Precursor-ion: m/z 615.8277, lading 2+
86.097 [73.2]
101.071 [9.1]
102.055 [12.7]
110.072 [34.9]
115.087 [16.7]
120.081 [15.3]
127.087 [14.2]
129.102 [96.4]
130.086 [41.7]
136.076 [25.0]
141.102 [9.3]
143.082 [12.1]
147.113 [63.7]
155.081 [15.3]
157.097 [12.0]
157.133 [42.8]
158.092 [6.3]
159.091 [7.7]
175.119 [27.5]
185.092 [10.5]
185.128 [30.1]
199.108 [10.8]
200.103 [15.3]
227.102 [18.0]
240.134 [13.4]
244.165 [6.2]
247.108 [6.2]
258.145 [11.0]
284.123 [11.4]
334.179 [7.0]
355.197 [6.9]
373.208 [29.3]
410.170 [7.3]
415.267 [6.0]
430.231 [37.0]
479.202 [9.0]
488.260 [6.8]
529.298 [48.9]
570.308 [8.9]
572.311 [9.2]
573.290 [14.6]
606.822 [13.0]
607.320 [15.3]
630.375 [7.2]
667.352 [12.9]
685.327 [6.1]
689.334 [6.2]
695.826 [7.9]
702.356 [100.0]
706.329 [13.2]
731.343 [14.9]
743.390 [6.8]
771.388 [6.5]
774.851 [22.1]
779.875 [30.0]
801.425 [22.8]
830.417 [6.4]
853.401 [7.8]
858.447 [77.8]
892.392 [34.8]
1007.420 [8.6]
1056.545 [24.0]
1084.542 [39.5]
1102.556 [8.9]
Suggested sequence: SPFRVDVGPEK, probability 0.99
Mods: none
Calculated monoisotopic mass: 1229.6404 Da
Precursor error: +0.3 ppm
Cleavages seen: 7 of 10
Neutral mass: 1229.641 Da
Fragment annotation: [(102.055, "imm(E)"), (120.081, "imm(F)"), (127.087, "int. GP-CO"), (129.102, "y1-H2O"), (130.086, "y1-NH3"), (147.113, "y1"), (155.081, "int. GP"), (157.097, "a2"), (185.092, "b2"), (199.108, "int. PE-CO"), (227.102, "int. PE"), (258.145, "y2-H2O"), (284.123, "int. GPE"), (355.197, "y3-H2O"), (373.208, "y3"), (430.231, "y4"), (488.260, "b4"), (529.298, "y5"), (570.308, "b5-NH3"), (572.311, "y10^2"), (606.822, "prec-H2O^2"), (607.320, "prec-H2O^2 iso1"), (685.327, "b6-NH3"), (702.356, "b6"), (743.390, "y7"), (801.425, "b7"), (858.447, "b8"), (1056.545, "a10"), (1084.542, "b10")]

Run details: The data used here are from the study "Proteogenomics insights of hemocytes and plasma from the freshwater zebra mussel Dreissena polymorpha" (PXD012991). Sample source (organism): Dreissena polymorpha. Protein cleavage by trypsin. Mass spectrometer used: Q Exactive.